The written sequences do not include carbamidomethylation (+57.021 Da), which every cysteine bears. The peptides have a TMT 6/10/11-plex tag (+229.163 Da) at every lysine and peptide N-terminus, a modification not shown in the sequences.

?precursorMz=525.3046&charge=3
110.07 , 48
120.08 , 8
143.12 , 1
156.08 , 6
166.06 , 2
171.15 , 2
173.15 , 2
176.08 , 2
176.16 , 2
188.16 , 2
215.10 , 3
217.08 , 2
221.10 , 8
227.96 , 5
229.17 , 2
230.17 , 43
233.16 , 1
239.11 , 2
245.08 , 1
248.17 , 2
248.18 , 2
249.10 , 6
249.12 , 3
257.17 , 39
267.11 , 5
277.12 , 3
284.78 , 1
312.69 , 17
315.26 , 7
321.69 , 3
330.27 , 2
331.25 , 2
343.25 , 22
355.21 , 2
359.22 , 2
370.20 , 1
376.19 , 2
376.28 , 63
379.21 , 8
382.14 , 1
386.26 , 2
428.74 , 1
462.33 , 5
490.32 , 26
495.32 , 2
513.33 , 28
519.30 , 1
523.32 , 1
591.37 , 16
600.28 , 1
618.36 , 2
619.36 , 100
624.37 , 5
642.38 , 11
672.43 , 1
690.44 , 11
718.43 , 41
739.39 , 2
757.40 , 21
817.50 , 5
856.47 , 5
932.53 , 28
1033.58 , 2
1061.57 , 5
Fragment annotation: immonium H 110.07; immonium F 120.08; int. VD 215.10; int. DE-CO 217.08; whole tag 230.17; int. EH-CO 239.11; int. DE 245.08; int. EH-H2O 249.10; int. FE-CO 249.12; y2²⁺ 257.17; int. EH 267.11; int. FE 277.12; y3-H2O²⁺ 312.69; a1 315.26; y3²⁺ 321.69; b1 343.25; y4-H2O²⁺ 370.20; int. FEV 376.19; y1 376.28; y4²⁺ 379.21; int. DEH 382.14; y5²⁺ 428.74; a2 462.33; b2 490.32; y2-H2O 495.32; y2 513.33; parent-H2O³⁺ 519.30; a3 591.37; b3 619.36; y3-H2O 624.37; y3 642.38; a4 690.44; b4 718.43; y4-H2O 739.39; y4 757.40; b5 817.50; y5 856.47; b6 932.53; a7 1033.58; b7 1061.57
Putative peptide: LFEVVDEHK (99%)
Modifications: only the fixed ones; Elemental formula: C67[13C]8H118N14[15N]2O20; Precursor mass error: +0.1 ppm; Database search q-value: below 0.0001

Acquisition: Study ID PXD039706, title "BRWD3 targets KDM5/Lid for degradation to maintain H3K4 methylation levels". The sample was sourced from Drosophila melanogaster. Recorded for this sample: material: embryos; time: 18-24 h after egg laying; extract: anti-HA immunoprecipitation; mixed conditions: BRWD3-HA IP and Oregon-R control IP, 3 replicates each. Digest: trypsin. Mass spectrometer Orbitrap Fusion, fragmentation HCD.